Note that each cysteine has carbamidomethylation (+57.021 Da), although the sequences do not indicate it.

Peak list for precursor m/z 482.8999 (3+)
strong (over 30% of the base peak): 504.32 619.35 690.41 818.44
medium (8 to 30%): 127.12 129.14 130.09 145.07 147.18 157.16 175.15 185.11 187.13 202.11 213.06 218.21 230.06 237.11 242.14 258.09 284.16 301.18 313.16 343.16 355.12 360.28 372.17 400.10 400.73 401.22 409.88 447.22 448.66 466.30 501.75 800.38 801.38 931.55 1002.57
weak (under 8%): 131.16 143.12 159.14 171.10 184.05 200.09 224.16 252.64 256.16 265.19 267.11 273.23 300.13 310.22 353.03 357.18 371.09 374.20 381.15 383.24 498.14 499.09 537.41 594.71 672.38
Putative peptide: GSNDAALQADGSGKR
How sure: secure
Close rivals: none close
Formula: C56H95N21O24; Share of listed intensity explained: 59%; Cleavages seen: 12 of 14; Protein's organism: Prymnesium parvum; Neutral mass: 1445.678 Da; Order not fixed by the main ion series: G1-S2, G13-K14
Peaks accounted for: b2-H2O 127.12; b2 145.07; y1-H2O 157.16; y1 175.15; y4++ 224.16; b3-NH3 242.14; y5++ 252.64; y6++ 310.22; b4-NH3 357.18; y3 360.28; b4 374.20; y8-H2O++ 400.73; y8++ 409.88; y4 447.22; y9++ 466.30; b6-H2O 498.14; y10++ 501.75; y5 504.32; y11++ 537.41; y12++ 594.71; y6 619.35; y7-H2O 672.38; y7 690.41; y8-NH3 801.38; y8 818.44; y9 931.55; y10 1002.57

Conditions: In terms of species, the sample is from Prymnesium parvum. Conditions of this sample: strain: 12B1; material: lyophilized cell pellet; extract: tryptic peptides (urea/SDS lysate). The sample was digested using trypsin. Peptides were fragmented with HCD and the spectra were recorded on Orbitrap Fusion. Fragment m/z values are accurate only to about 0.5.